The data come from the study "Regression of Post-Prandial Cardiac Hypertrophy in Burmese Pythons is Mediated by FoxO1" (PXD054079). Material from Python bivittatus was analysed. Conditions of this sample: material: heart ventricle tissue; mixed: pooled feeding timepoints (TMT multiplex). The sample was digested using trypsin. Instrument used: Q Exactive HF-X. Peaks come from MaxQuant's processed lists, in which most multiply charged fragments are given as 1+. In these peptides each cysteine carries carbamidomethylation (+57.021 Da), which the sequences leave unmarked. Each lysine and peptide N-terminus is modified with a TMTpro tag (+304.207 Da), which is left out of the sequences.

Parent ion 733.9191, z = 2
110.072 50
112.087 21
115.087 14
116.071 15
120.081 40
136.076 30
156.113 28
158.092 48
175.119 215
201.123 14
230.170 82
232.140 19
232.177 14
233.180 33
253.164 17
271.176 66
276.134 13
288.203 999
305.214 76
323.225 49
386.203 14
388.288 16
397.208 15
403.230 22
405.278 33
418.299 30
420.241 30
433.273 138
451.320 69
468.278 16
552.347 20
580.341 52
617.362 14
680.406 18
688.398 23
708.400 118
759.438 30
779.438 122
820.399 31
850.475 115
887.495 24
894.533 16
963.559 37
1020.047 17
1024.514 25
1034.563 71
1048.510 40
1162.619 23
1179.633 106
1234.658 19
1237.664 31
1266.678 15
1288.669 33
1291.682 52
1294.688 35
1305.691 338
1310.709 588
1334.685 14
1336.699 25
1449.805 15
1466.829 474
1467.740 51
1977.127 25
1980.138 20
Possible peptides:
- QFQAALTDLR, probability 99%
PTMs: only the fixed ones; Elemental formula: C59[13C]7H108N16[15N]2O19; Calculated monoisotopic mass: 1465.8214 Da; Error: +1.6 ppm; Intensity explained: 60%; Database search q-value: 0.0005; Taxon: Python bivittatus
Matched peaks:
112.087	immonium R-NH3
120.081	immonium F
158.092	y1-NH3
175.119	y1
271.176	y2-NH3
276.134	internal FQ
288.203	y2
305.214	whole tag
386.203	y3-NH3
403.230	y3
405.278	a1
433.273	b1
552.347	a2
580.341	b2
617.362	y5
680.406	a3
688.398	y6
708.400	b3
759.438	y7
779.438	b4
850.475	b5
887.495	y8
963.559	b6
1034.563	y9
1179.633	b8
1466.829	prec